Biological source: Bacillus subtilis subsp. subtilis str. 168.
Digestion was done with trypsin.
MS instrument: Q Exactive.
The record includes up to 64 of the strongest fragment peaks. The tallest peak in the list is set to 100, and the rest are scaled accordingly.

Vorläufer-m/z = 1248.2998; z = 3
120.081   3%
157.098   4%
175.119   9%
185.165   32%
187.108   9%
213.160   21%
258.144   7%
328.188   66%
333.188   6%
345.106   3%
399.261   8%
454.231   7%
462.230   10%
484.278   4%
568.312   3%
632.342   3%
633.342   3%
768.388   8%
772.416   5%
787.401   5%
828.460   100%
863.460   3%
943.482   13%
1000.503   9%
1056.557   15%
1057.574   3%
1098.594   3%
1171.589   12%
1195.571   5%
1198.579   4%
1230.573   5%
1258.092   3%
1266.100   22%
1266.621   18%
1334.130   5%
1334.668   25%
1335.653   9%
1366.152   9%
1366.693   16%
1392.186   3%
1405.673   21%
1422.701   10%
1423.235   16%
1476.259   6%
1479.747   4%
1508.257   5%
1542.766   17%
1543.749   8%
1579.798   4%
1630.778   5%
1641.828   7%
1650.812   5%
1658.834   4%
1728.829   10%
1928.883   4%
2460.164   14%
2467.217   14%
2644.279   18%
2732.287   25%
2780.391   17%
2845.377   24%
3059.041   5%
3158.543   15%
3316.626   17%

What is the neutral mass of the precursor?
3741.878 Da, found by subtracting 1.00728 from the m/z and multiplying the difference by 3.

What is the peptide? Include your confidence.
1. VIDVGTGSGILSIAAAM(+15.99)LEAESVHAYDLDPVAVESAR (0.99)

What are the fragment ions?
{"175.119": "y1", "333.188": "y3", "462.230": "y4", "632.342": "y6", "828.460": "y8", "943.482": "y9", "1056.557": "y10", "1171.589": "y11", "1334.668": "y12", "1405.673": "y13", "1542.766": "y14", "1641.828": "y15", "1728.829": "y16", "2460.164": "y23", "1230.573": "y23++", "1266.100": "y24++", "2644.279": "y25", "1366.152": "y26++", "1422.701": "y27++", "3158.543": "y31", "1579.798": "y31++", "3316.626": "y33", "1658.834": "y33++", "213.160": "b2", "328.188": "b3", "484.278": "b5", "1198.579": "y23-CH4SO++", "2467.217": "y24-CH4SO", "2780.391": "y27-CH4SO", "768.388": "b9-H2O", "185.165": "a2", "157.098": "VG internal", "187.108": "SV internal", "258.144": "VGT internal"}

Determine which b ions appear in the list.
b2, b3 and b5.

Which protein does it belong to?
Ribosomal protein L11 methyltransferase (prmA, P54460), residues 179 to 215.

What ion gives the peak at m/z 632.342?
m/z 632.342 corresponds to y6, i.e. the last 6 residues (AVESAR), charge 1+.